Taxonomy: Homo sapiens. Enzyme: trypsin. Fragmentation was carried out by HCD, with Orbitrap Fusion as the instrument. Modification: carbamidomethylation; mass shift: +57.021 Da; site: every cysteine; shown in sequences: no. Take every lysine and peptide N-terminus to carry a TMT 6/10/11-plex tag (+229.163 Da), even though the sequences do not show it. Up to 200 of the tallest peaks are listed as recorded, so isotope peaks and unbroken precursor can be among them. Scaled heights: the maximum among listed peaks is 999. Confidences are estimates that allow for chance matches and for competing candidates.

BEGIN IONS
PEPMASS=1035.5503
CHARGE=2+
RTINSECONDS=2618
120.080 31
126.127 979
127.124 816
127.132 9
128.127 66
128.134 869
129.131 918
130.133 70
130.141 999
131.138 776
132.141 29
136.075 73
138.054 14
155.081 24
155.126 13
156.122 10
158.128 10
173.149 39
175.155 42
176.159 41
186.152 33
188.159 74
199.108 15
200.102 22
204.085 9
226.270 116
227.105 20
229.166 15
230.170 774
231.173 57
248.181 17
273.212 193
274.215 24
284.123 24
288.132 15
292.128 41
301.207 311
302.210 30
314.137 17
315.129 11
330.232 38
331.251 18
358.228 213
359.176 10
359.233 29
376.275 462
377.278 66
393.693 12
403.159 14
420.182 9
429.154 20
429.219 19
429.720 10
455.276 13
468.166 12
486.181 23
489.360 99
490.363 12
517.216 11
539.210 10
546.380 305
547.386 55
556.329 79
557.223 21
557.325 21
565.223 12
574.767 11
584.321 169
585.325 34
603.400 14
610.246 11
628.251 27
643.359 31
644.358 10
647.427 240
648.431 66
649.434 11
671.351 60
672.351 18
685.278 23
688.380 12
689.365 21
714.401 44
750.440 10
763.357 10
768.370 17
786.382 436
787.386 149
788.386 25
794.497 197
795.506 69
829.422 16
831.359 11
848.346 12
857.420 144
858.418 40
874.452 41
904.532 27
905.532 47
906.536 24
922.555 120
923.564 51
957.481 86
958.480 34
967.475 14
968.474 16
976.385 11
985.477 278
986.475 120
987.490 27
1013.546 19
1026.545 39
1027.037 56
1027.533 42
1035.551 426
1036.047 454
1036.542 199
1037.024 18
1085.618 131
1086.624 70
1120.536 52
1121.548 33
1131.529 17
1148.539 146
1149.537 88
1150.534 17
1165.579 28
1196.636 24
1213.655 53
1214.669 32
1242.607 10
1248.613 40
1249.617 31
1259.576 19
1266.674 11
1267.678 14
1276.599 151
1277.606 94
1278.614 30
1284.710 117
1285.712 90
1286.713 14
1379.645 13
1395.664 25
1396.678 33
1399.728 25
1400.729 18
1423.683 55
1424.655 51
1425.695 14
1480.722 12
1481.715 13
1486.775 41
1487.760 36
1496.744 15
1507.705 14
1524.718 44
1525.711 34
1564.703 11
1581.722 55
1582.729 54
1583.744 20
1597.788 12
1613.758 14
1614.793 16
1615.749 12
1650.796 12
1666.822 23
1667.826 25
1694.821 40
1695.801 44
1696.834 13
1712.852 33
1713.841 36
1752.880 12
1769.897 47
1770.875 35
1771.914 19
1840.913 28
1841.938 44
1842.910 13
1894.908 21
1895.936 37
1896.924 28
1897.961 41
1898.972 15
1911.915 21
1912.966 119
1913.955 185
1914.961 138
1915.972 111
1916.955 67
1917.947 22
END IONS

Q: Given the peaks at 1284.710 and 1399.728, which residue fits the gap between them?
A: Here the gap is 115.018, a match for aspartate (D) with its residue mass of 115.027.

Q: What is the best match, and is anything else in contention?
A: {"AGPESDAQYQFTGIK": 0.99}

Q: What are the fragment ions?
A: 130.141 reporter | 126.127 reporter | 129.131 reporter | 128.134 reporter | 127.124 reporter | 131.138 reporter | 230.170 cleaved tag | 376.275 y1 | 1036.047 p 2+ iso1 | 786.382 b6 | 1035.551 p 2+ | 301.207 b1 | 546.380 y3 | 985.477 b8 | 647.427 y4 | 358.228 b2 | 1036.542 p 2+ iso2 | 794.497 y5 | 273.212 a1 | 584.321 b4 | 1276.599 b10 | 787.386 b6 iso1 | 1148.539 b9 | 857.420 b7 | 1085.618 y7 | 986.475 b8 iso1 | 922.555 y6 | 1284.710 y9 | 489.360 y2 | 1277.606 b10 iso1 | 1285.712 y9 iso1 | 1149.537 b9 iso1 | 957.481 a8 | 556.329 a4 | 136.075 imm Y | 1086.624 y7 iso1 | 130.133 reporter | 795.506 y5 iso1 | 377.278 y1 iso1 | 128.127 reporter | 648.431 y4 iso1 | 671.351 b5 | 231.173 cleaved tag iso1 | 1027.037 p-NH3 2+ | 547.386 y3 iso1 | 1581.722 b13 | 1582.729 b13 iso1 | 923.564 y6 iso1 | 905.532 y6-NH3 | 1769.897 y14 | 1524.718 b12 | 1027.533 p-NH3 2+ iso1 | 1486.775 y11 | 292.128 internal QY | 1694.821 b14 | 858.418 b7 iso1 | 1026.545 p-H2O 2+ | 330.232 a2 | 1713.841 y13 iso1 | 585.325 b4 iso1 | 1525.711 b12 iso1 | 958.480 a8 iso1 | 1712.852 y13 | 120.080 imm F | 643.359 a5 | 1278.614 b10 iso2 | 302.210 b1 iso1 | 359.233 b2 iso1 | 132.141 reporter iso1 | 1399.728 y10 | 1667.826 a14 iso1 | 788.386 b6 iso2 | 274.215 a1 iso1 | 284.123 internal GPE | 155.081 internal GP | 906.536 y6-NH3 iso1 | 1666.822 a14 | 200.102 internal AQ | 227.105 internal PE | 1583.744 b13 iso2 | 1259.576 b10-NH3 | 672.351 b5 iso1 | 1400.729 y10 iso1 | 1150.534 b9 iso2 | 768.370 b6-H2O | 829.422 a7 | 968.474 b8-H2O iso1 | 199.108 internal PE-CO | 1286.713 y9 iso2 | 1267.678 y9-NH3 | 967.475 b8-H2O | 455.276 b3 | 1597.788 y12-H2O | 490.363 y2 iso1 | 315.129 internal DAQ | 649.434 y4 iso2 | 1564.703 b13-NH3 | 644.358 a5 iso1 | 127.132 reporter

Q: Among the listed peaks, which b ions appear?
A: b1, b2, b3, b4, b5, b6, b7, b8, b9, b10, b12, b13 and b14.

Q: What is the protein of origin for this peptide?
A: ATP synthase F(0) complex subunit k, mitochondrial (ATP5MK, Q96IX5), residues 2 to 16.